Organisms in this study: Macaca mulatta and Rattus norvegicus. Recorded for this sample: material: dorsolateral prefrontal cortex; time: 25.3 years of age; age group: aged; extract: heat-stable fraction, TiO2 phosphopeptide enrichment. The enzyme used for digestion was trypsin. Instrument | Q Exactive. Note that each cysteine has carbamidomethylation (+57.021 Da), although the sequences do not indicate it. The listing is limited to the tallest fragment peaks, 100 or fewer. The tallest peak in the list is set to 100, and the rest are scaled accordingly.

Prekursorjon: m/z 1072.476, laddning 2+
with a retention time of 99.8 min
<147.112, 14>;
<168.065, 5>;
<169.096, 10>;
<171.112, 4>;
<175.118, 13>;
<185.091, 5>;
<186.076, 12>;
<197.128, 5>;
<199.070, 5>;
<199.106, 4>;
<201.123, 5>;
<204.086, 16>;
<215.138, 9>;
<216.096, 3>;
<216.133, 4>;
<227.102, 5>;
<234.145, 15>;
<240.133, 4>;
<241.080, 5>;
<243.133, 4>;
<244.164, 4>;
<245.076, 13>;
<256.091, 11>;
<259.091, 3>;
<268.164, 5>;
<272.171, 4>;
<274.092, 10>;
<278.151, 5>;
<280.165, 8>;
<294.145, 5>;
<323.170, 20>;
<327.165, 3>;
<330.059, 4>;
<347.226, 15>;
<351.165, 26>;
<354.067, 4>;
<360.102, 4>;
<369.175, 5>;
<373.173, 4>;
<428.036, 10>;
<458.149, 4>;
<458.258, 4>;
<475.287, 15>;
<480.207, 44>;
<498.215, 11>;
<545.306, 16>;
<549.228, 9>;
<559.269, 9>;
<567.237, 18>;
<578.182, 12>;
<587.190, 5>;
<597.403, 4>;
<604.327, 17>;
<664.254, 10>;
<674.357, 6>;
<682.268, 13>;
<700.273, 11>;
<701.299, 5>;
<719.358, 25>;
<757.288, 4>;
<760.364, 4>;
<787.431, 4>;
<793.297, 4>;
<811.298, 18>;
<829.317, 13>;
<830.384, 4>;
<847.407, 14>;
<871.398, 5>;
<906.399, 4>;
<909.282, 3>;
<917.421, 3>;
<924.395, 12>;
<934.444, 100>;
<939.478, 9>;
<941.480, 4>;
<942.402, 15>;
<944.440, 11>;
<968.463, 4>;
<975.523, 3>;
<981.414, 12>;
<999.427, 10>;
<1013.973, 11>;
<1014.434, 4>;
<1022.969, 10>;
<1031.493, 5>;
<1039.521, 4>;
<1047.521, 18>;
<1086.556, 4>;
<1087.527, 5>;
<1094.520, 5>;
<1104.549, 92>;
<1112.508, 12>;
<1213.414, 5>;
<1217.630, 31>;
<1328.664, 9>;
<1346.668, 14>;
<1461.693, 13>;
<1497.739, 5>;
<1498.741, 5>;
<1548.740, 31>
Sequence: ELS[Phospho]GESDELGISQDEQLSK (probable)
Elemental formula: C84H139N22O41P; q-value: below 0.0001; Observed mass: 2142.937 Da; Stretches of unproven order: E1-L2, S3-E5
Peak assignments:
147.112 y1
171.112 internal LG
201.123 internal IS
215.138 a2
216.096 internal SQ
216.133 y2-H2O
234.145 y2
243.133 b2
245.076 internal DE
347.226 y3
354.067 internal S[Phospho]GE
369.175 b4-H3PO4
458.258 y4-NH3
475.287 y4
498.215 b5-H3PO4
578.182 b5-H2O
604.327 y5
700.273 b7-H3PO4
719.358 y6
829.317 b8-H3PO4
830.384 y7-NH3
847.407 y7
909.282 b8-H2O
917.421 y8-NH3
934.444 y8
942.402 b9-H3PO4
999.427 b10-H3PO4
1047.521 y9
1086.556 y10-H2O
1087.527 y10-NH3
1104.549 y10
1112.508 b11-H3PO4
1217.630 y11
1328.664 y12-H2O
1346.668 y12
1461.693 y13
1548.740 y14